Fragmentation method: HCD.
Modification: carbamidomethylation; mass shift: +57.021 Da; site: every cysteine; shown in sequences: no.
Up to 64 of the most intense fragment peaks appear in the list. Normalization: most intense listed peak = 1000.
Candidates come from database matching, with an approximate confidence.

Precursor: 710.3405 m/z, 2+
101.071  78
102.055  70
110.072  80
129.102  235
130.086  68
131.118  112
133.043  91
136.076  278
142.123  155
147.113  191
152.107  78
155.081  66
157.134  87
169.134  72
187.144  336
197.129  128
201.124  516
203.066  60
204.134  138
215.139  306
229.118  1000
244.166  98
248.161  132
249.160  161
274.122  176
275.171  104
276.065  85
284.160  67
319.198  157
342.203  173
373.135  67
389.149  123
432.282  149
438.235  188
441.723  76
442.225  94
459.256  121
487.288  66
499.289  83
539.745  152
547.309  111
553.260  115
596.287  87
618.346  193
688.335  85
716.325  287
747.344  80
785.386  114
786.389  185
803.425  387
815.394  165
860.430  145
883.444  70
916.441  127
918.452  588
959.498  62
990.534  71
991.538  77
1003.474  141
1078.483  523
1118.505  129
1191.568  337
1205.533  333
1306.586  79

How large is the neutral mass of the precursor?
The expression (m/z − 1.00728) × 2 evaluates to 1418.666 Da.

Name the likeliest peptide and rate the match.
#1 VELCDGQADLATK (prob. 99%)

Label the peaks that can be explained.
imm Q at 101.07; imm E at 102.06; y1-H2O at 129.10; y1-NH3 at 130.09; imm C(cam) at 133.04; y1 at 147.11; a2 at 201.12; b2 at 229.12; y2 at 248.16; internal LC at 274.12; internal CD at 276.07; y3 at 319.20; b3 at 342.20; internal LCD at 389.15; y4 at 432.28; y10^2+ at 539.75; y5 at 547.31; y11^2+ at 596.29; y6 at 618.35; y8 at 803.43; y9 at 918.45; y10 at 1078.48; y11 at 1191.57

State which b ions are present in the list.
b2 and b3.

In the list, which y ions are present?
y1, y2, y3, y4, y5, y6, y8, y9, y10 and y11.